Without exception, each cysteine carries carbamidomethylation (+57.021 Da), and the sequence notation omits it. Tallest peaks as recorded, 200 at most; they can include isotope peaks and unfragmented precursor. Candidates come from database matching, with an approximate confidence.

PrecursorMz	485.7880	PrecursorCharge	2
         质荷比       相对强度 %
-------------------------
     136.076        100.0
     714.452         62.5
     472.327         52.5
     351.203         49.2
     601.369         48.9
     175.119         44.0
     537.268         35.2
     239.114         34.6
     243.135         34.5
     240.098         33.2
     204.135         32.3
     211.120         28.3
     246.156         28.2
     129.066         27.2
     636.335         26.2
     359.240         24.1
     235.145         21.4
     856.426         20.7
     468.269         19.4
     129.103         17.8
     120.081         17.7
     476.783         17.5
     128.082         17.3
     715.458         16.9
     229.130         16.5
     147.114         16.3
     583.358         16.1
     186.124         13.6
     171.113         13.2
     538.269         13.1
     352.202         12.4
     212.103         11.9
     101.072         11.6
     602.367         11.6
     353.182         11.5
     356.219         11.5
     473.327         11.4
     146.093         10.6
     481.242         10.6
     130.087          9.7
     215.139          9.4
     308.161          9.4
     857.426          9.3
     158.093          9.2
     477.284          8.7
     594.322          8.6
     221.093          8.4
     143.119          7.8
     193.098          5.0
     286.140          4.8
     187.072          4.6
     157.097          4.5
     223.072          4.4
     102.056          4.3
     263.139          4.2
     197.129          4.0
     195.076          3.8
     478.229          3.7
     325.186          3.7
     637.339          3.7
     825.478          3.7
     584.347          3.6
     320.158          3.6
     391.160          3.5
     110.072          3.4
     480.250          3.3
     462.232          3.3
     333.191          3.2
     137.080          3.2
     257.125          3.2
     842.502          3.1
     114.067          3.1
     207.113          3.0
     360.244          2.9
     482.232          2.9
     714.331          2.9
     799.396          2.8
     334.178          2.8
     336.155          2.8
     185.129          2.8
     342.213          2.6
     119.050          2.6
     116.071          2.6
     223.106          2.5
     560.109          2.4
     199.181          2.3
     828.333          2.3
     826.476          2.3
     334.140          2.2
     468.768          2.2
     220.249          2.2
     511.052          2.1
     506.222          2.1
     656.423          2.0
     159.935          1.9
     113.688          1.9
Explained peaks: 714.452 [y6] | 472.327 [y4] | 601.369 [y5] | 175.119 [y1] | 239.114 [b2-H2O] | 243.135 [int(LE)] | 240.098 [b2-NH3] | 246.156 [y2] | 359.240 [y3] | 476.783 [precursor-H2O^2+] | 715.458 [y6 M+1] | 229.130 [a2] | 583.358 [y5-H2O] | 352.202 [b3-H2O] | 101.072 [a1] | 602.367 [y5 M+1] | 353.182 [b3-NH3] | 356.219 [int(LEL)] | 473.327 [y4 M+1] | 481.242 [b4-H2O] | 215.139 [int(LE-CO)] | 158.093 [y1-NH3] | 477.284 [precursor-H2O^2+ M+1] | 594.322 [b5-H2O] | 102.056 [immonium E] | 825.478 [y7-NH3] | 257.125 [b2] | 842.502 [y7] | 360.244 [y3 M+1] | 185.129 [int(IA)] | 342.213 [a3] | 826.476 [y7-NH3 M+1]
Likeliest peptide: QQLELIAR [0.99]
PTMs: none | Formula: C42H75N13O13 | Monoisotopic mass: 969.5607 Da | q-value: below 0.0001 | Source protein: Fatty acid synthase subunit alpha (cel-1, V5IMT9) | Residues: 335-342 | Species: Neurospora crassa | Order not shown by the fragments: none

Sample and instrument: Source species: Neurospora crassa. Experimental condition: strain: FGSC 2489; genotype: wild type; medium: Vogel's salts, pre-grown on 2% sucrose; treatment: D-xylose; dose: 2 mM; time: 2 minute. The proteins were cleaved with trypsin. Mass spectrometer used: Q Exactive.